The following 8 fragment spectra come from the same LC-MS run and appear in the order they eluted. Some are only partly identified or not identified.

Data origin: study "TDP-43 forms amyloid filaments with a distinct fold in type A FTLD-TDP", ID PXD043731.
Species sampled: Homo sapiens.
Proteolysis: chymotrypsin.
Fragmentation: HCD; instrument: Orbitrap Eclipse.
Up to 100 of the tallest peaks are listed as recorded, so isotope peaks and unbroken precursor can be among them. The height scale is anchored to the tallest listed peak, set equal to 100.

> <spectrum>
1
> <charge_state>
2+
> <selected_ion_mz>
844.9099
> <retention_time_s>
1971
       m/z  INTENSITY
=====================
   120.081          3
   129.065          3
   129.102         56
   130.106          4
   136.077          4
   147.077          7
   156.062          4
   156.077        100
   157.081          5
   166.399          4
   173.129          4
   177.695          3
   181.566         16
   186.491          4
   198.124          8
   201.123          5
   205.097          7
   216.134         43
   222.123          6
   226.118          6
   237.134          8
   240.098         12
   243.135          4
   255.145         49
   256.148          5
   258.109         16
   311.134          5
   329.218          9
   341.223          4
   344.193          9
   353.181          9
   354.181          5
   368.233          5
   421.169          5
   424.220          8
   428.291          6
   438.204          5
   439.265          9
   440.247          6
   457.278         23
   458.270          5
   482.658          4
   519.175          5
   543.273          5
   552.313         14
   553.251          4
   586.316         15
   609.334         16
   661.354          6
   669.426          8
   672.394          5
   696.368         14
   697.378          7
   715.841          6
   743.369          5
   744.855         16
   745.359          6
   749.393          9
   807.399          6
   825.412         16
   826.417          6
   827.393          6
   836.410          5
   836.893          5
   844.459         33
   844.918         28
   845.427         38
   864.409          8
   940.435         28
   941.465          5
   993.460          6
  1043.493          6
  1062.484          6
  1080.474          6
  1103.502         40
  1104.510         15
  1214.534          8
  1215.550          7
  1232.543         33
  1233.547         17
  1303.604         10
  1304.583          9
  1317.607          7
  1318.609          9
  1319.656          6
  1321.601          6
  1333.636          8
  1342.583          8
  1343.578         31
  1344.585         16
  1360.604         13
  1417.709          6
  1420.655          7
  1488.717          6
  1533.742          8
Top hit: ISKQEYDESGPSIVH
Confidence: secure
Modifications: none
Theoretical neutral mass: 1687.8053 Da
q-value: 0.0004
Stretches of unproven order: I1-S2, P11-S12
Annotated peaks: [(156.08, "y1"), (255.15, "y2"), (216.13, "internal-SK"), (1103.50, "y10"), (1232.54, "y11"), (1343.58, "y12-NH3"), (940.44, "y9"), (457.28, "b4"), (1233.55, "y11 M+1"), (258.11, "internal-QE"), (609.33, "y6"), (825.41, "y8"), (744.86, "y13^2+"), (1344.59, "y12-NH3 M+1"), (1104.51, "y10 M+1"), (586.32, "b5"), (552.31, "y5"), (696.37, "y7"), (1360.60, "y12"), (240.10, "internal-QE-H2O"), (749.39, "b6"), (329.22, "b3"), (1304.58, "b12-NH3"), (439.27, "b4-H2O"), (344.19, "internal-SKQ"), (1342.58, "y12-H2O"), (237.13, "y2-H2O"), (1214.53, "y11-H2O"), (198.12, "internal-SK-H2O"), (864.41, "b7"), (1533.74, "b14"), (1080.47, "b9"), (1321.60, "b12"), (807.40, "y8-H2O"), (745.36, "y13^2+ M+1"), (440.25, "b4-NH3"), (1488.72, "y13"), (1062.48, "b9-H2O"), (826.42, "y8 M+1"), (993.46, "b8"), (157.08, "y1 M+1"), (836.41, "prec-NH3^2+"), (201.12, "b2"), (256.15, "y2 M+1"), (368.23, "y3"), (421.17, "internal-QEY"), (173.13, "a2"), (136.08, "Imm-Y")]

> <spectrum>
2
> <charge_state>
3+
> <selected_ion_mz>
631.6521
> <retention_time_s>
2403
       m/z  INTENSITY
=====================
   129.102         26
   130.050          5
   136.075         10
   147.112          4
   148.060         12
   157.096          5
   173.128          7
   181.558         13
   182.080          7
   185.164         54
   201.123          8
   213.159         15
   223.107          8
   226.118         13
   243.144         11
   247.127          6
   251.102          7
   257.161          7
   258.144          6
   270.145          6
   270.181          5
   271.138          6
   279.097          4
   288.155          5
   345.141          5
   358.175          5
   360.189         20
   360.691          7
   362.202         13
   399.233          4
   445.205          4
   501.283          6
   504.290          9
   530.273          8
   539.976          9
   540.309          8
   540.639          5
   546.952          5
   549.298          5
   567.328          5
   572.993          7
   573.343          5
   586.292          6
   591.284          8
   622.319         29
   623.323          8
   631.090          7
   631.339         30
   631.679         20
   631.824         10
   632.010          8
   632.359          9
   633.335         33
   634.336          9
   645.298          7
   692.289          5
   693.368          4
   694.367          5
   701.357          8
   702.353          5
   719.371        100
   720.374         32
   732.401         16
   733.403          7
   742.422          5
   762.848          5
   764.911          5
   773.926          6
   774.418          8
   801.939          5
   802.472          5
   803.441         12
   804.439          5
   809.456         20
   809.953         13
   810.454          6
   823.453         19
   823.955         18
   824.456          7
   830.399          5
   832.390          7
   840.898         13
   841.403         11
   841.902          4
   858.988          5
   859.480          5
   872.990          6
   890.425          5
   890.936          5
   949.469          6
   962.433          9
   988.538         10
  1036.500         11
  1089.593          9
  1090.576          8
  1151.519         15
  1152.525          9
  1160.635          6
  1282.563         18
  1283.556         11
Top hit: IVGVNKMDSTEPPYSQK
Confidence: secure
Modifications: none
Theoretical neutral mass: 1891.9350 Da
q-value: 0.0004
Stretches of unproven order: N5-K6, T10-E11, P13-Y14, S15-Q16
Annotated peaks: [(719.37, "y6"), (185.16, "a2"), (720.37, "y6 M+1"), (622.32, "y5"), (129.10, "y1-H2O"), (360.19, "y6^2+"), (1282.56, "y11"), (213.16, "b2"), (1151.52, "y10"), (840.90, "y15^2+"), (362.20, "y3"), (243.14, "internal-NK"), (1036.50, "y9"), (1283.56, "y11 M+1"), (841.40, "y15^2+ M+1"), (136.08, "Imm-Y"), (1152.53, "y10 M+1"), (223.11, "internal-YS-CO"), (701.36, "y6-H2O"), (623.32, "y5 M+1"), (360.69, "y6^2+ M+1"), (251.10, "internal-YS"), (832.39, "y15-NH3^2+"), (257.16, "y2-H2O"), (271.14, "internal-GVN"), (949.47, "y8"), (258.14, "y2-NH3"), (890.43, "y16^2+"), (830.40, "y7-H2O"), (270.18, "b3"), (762.85, "y13^2+"), (742.42, "b7"), (358.18, "internal-PPY"), (157.10, "internal-VG"), (399.23, "internal-GVNK"), (841.90, "y15^2+ M+2"), (147.11, "y1"), (445.21, "internal-PPYS")]

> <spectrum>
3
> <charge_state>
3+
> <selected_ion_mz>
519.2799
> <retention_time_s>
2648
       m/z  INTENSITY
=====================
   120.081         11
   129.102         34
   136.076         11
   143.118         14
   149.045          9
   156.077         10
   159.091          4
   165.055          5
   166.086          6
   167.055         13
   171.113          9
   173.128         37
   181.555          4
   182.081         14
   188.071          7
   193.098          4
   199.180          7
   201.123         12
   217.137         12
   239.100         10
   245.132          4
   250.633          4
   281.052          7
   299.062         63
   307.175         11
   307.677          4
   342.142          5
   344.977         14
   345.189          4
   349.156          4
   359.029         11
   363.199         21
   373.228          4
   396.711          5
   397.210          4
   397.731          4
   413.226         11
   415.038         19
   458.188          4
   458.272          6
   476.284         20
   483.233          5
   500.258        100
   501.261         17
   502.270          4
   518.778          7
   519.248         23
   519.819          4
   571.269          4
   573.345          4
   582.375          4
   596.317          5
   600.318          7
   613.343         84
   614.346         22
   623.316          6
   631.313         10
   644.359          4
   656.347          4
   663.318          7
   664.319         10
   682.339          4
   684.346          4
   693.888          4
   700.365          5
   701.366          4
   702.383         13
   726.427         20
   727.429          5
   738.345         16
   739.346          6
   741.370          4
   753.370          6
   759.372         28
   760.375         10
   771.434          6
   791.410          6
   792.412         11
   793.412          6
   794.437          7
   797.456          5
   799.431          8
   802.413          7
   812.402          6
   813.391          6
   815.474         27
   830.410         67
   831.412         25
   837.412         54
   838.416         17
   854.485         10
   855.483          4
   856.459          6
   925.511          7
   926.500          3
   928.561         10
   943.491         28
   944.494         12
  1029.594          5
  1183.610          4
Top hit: KMIEEAGAIISTRH
Confidence: secure
Modifications: none
Theoretical neutral mass: 1554.8188 Da
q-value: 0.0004
Stretches of unproven order: K1-I3, T12-R13
Annotated peaks: [(500.26, "y4"), (613.34, "y5"), (830.41, "b8"), (759.37, "b7"), (943.49, "b9"), (831.41, "b8 M+1"), (614.35, "y5 M+1"), (726.43, "y6"), (501.26, "y4 M+1"), (944.49, "b9 M+1"), (413.23, "y3"), (307.18, "y5^2+"), (854.49, "y8"), (760.38, "b7 M+1"), (631.31, "b5"), (156.08, "y1"), (802.41, "a8"), (458.27, "internal-ISTR"), (812.40, "b8-H2O"), (483.23, "y4-NH3"), (727.43, "y6 M+1"), (797.46, "y7"), (596.32, "y5-NH3"), (250.63, "y4^2+"), (855.48, "y8 M+1"), (1183.61, "y11"), (345.19, "internal-STR"), (373.23, "b3"), (684.35, "b6-H2O"), (307.68, "y5^2+ M+1")]

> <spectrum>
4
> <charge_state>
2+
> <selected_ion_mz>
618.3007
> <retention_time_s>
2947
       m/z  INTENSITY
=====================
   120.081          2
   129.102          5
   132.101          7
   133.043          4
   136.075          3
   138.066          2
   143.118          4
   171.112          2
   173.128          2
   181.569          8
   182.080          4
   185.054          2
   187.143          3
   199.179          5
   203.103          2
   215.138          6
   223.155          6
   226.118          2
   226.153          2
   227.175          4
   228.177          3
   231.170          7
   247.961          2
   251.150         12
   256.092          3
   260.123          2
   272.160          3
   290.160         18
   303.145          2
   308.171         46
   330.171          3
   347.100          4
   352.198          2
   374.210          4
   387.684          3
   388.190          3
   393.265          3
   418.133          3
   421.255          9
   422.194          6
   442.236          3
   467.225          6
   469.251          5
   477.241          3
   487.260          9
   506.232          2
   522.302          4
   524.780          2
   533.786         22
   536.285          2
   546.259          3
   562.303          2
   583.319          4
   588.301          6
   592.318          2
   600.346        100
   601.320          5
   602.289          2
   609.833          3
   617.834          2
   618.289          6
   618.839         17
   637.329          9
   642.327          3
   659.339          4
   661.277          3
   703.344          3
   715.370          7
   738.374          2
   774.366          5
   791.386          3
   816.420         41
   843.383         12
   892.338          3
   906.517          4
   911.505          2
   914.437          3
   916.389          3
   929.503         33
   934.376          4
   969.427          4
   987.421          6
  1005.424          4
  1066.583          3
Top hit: ITGTSQADC[Carbamidomethyl]AVL
Confidence: probable
Modifications: carbamidomethylation on C9
Theoretical neutral mass: 1234.5864 Da
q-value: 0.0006
Stretches of unproven order: I1-T2, T4-Q6
Annotated peaks: [(231.17, "y2"), (132.10, "y1"), (588.30, "b6"), (987.42, "b10-H2O"), (215.14, "b2"), (774.37, "b8"), (133.04, "Imm-C(cam)"), (1005.42, "b10"), (659.34, "b7"), (934.38, "b9"), (916.39, "b9-H2O"), (442.24, "b5-H2O"), (272.16, "b3"), (187.14, "a2")]

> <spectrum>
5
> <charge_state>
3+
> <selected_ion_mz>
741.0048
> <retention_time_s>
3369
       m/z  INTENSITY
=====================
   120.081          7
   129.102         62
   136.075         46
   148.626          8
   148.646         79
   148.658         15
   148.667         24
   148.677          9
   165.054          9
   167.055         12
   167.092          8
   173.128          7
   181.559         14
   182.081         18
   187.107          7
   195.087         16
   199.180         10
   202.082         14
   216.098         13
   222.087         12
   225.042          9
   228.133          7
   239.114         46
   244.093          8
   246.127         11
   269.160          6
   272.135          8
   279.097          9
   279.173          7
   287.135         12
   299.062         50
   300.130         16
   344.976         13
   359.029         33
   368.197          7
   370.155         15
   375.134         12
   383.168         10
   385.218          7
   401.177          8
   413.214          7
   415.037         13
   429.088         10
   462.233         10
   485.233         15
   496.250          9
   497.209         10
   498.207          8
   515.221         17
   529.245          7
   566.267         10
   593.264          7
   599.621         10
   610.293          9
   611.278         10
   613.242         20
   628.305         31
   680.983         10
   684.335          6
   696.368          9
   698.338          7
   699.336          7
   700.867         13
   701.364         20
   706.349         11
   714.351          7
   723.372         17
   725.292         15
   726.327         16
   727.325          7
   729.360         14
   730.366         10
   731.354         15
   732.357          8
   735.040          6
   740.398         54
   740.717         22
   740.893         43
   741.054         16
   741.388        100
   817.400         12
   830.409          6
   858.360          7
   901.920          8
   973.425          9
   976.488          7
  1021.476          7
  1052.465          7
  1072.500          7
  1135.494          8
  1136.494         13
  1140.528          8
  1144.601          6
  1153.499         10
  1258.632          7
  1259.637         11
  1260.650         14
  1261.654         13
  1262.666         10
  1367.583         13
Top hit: THMQDLKDVTNNVHYENY
Confidence: secure
Modifications: none
Theoretical neutral mass: 2219.9906 Da
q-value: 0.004
Stretches of unproven order: T1-H2, Q4-D5, N11-V13, Y15-N17
Annotated peaks: [(136.08, "Imm-Y"), (239.11, "b2"), (613.24, "b5"), (182.08, "y1"), (726.33, "b6"), (370.16, "b3"), (725.29, "y5"), (485.23, "b8^2+"), (1367.58, "y11"), (817.40, "b14^2+"), (1153.50, "y9"), (279.10, "y2-NH3"), (1135.49, "y9-H2O"), (1052.47, "y8"), (727.33, "b6 M+1")]

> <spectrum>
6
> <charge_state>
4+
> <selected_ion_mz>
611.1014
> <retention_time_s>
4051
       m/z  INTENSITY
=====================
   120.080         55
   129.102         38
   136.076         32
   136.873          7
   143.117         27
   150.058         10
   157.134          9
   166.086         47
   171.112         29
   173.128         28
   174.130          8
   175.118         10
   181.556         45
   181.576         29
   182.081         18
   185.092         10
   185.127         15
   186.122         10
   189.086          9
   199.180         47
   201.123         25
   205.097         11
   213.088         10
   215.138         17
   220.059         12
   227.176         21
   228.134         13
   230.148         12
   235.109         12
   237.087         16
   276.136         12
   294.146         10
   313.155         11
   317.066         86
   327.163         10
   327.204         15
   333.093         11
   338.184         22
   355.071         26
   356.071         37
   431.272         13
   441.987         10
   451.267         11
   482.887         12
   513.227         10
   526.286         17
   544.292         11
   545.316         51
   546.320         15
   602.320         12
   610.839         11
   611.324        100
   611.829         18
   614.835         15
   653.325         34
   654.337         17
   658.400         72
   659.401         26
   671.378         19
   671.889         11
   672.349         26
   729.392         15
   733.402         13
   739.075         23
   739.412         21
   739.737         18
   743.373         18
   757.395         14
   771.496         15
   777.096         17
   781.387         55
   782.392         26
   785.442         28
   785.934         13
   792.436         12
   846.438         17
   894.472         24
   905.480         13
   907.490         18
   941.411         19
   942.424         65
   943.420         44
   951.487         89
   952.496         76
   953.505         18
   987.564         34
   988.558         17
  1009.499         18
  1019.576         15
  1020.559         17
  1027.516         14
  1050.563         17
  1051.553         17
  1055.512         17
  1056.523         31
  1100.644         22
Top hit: IIGDRQTGKTSIAIDTIINQKR
Confidence: probable
Modifications: none
Theoretical neutral mass: 2440.3762 Da
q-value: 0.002
Stretches of unproven order: G3-A13, T16-I17, Q20-K21
Annotated peaks: [(658.40, "y5"), (545.32, "y4"), (199.18, "a2"), (987.56, "y8"), (785.44, "b15^2+"), (659.40, "y5 M+1"), (739.08, "y20^3+"), (1100.64, "y9"), (739.41, "y20^3+ M+1"), (227.18, "b2"), (671.38, "b13^2+"), (988.56, "y8 M+1"), (546.32, "y4 M+1"), (431.27, "y3"), (175.12, "y1")]

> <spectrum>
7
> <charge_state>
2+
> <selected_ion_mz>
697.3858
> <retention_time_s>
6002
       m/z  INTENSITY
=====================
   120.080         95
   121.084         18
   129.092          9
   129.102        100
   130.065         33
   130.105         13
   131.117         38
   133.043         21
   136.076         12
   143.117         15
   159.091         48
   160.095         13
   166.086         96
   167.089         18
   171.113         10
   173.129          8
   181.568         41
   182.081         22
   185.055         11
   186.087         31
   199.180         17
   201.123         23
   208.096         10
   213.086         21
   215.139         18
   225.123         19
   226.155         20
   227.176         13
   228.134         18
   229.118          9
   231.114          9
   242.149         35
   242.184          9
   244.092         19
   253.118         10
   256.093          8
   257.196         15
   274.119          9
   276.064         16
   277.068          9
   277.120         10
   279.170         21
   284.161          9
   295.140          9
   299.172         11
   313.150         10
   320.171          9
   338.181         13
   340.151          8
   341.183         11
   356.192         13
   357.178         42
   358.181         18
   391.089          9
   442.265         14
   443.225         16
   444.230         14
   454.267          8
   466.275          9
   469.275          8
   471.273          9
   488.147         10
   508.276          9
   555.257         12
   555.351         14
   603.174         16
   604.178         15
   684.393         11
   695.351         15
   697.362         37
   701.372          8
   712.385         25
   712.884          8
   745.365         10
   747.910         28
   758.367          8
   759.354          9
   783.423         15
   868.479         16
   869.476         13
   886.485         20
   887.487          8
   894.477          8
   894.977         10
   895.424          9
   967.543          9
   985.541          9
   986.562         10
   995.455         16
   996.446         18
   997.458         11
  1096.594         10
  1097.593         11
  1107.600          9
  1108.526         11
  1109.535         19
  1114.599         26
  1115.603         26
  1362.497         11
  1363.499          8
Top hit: VDKVLETTVEIF as its M+1 isotope
Confidence: secure
Modifications: none
Theoretical neutral mass: 1391.7548 Da
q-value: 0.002
Stretches of unproven order: V1-V4, V9-E10
Annotated peaks: [(166.09, "y1"), (120.08, "Imm-F"), (1114.60, "b10"), (1115.60, "b10 M+1"), (279.17, "y2"), (886.49, "b8"), (167.09, "y1 M+1"), (121.08, "Imm-F M+1"), (868.48, "b8-H2O"), (442.27, "b4"), (555.35, "b5"), (869.48, "b8-H2O M+1"), (1097.59, "b10-H2O M+1"), (684.39, "b6"), (1096.59, "b10-H2O"), (967.54, "b9-H2O"), (887.49, "b8 M+1")]

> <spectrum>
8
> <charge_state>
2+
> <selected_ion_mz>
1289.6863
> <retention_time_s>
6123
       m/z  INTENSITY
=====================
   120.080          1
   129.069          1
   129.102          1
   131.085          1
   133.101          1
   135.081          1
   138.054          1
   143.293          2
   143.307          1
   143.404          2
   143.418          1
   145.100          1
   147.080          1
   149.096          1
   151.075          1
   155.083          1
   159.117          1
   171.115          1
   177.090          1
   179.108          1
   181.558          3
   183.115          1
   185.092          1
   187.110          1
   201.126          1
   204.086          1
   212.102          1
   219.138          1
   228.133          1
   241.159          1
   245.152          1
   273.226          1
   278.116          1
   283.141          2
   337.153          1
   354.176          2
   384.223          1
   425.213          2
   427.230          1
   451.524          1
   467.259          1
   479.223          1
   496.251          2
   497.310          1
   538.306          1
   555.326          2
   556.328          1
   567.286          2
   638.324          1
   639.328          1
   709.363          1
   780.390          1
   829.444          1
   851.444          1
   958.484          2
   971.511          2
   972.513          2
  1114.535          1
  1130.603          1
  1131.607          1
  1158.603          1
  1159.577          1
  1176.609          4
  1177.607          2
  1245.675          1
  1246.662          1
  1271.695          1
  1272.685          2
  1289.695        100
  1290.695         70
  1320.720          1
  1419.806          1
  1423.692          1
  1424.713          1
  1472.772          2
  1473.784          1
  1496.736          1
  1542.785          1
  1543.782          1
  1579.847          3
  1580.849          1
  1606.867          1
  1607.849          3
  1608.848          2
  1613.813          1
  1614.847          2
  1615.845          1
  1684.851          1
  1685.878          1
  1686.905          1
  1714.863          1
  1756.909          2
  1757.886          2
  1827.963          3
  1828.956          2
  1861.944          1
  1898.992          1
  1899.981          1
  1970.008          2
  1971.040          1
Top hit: AIPNAAAAAAAAAAGRVGMPGVSAGGNTVL as its M+1 isotope
Confidence: uncertain
Annotated peaks: [(971.51, "y11"), (972.51, "y11 M+1"), (1159.58, "y13"), (1685.88, "b20-H2O"), (1684.85, "y19"), (1542.79, "y17"), (1606.87, "b19"), (1613.81, "y18"), (1543.78, "y17 M+1"), (1686.91, "b20-NH3"), (538.31, "b6"), (467.26, "b5")]